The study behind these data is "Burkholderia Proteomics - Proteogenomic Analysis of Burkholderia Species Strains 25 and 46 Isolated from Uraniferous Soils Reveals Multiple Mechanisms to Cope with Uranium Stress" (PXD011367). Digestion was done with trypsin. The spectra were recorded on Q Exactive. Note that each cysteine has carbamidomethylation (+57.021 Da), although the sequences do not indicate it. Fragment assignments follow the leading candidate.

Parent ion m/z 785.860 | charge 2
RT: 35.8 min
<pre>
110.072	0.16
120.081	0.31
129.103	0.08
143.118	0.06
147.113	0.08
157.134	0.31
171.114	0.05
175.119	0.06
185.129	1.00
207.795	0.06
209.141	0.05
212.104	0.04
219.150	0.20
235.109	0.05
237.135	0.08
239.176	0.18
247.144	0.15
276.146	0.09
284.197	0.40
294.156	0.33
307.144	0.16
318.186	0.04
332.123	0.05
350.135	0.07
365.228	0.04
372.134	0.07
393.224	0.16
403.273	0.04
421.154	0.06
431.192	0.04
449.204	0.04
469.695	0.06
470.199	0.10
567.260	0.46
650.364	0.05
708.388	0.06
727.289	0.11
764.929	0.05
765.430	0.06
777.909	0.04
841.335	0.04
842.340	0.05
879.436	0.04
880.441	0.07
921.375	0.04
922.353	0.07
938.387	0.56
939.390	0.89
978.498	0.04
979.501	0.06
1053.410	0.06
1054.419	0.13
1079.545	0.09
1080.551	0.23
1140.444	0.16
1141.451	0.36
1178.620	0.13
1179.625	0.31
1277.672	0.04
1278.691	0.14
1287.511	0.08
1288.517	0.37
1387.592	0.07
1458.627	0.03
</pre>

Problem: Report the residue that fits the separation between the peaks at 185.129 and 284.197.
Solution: The gap equals 99.068 and corresponds to valine (V), which has a residue mass of 99.068.

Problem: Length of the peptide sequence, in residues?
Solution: Residue count: 13.

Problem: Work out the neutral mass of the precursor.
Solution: That works out to 1569.705 Da: (m/z − 1.00728) × 2.

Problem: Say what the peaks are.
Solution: 147.113: y1, 307.144: y2, 567.260: y4, 727.289: y5, 841.335: y6, 938.387: y7, 469.695: y7^2+, 1053.410: y8, 1140.444: y9, 1287.511: y10, 185.129: b2, 284.197: b3, 129.103: y1-H2O, 157.134: a2, 143.118: internal AV-CO, 171.114: internal AV, 212.104: internal PN, 219.150: internal VF-CO, 235.109: internal FS, 247.144: internal VF, 332.123: internal FSD-H2O, 350.135: internal FSD, 372.134: internal PNC, 421.154: internal CPY, 449.204: internal VFSD, 120.081: imm F

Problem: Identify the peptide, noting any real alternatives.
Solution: IAVFSDPNCPYCK - 0.99

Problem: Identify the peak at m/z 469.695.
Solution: For m/z 469.695, the assignment is y7^2+: the last 7 residues (PNCPYCK), charge 2+.

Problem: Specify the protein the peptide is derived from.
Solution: Thiol:disulfide interchange protein (DM43_6252, A0AA88Z7W1, Burkholderia cepacia), residues 123 to 135; it is shared, with other genes numbering 13.